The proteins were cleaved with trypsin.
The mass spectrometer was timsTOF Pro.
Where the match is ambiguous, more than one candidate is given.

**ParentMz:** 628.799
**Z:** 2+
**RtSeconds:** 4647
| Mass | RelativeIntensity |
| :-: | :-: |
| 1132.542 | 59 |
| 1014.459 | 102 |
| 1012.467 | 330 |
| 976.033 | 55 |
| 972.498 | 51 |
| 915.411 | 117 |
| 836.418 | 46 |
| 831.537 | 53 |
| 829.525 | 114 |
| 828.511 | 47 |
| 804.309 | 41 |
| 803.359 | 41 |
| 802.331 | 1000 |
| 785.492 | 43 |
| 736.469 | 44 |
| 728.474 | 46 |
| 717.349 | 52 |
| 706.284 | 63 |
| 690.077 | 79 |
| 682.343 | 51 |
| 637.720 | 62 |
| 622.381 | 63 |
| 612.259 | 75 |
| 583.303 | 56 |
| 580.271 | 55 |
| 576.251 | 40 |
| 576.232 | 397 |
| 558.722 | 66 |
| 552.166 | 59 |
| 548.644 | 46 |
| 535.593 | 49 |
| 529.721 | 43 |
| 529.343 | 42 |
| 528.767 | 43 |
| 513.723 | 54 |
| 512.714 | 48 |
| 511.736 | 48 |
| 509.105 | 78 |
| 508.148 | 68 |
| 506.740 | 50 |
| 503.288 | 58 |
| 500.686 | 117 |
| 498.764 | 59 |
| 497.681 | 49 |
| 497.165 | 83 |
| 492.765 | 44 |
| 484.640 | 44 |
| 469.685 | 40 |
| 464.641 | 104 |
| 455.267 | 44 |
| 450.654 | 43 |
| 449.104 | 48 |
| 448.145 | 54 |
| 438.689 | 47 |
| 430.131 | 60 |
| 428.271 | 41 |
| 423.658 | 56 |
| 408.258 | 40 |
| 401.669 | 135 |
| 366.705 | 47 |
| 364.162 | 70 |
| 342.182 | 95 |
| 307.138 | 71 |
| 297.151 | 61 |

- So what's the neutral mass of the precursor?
  A neutral mass of 1255.583 Da follows from (m/z − 1.00728) × 2.

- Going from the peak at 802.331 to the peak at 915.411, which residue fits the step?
  Peak-to-peak difference 113.080; matches leucine or isoleucine (L/I), residue mass 113.084.

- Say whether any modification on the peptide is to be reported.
  Yes. To be listed: carbamidomethylation on C10.

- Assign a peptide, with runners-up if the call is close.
  PFPIPEPDGC[Carbamidomethyl]K - 99%

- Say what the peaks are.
    307.138 y2 +C[Carbamidomethyl]K
  364.162 y3 +G
  576.251 y5 +PD
  802.331 y7 +PE
  401.669 y7 2+
  915.411 y8 +I
  1012.467 y9 +P
  506.740 y9 2+
  580.271 y10 2+ +F
  342.182 b3 +PFP
  455.267 b4 +I

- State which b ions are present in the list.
  b3 and b4.

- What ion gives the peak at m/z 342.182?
  m/z 342.182 corresponds to b3, i.e. the first 3 residues (PFP), charge 1+.

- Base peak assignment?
  The peak at m/z 802.331 is y7: the last 7 residues (PEPDGCK), charge 1+.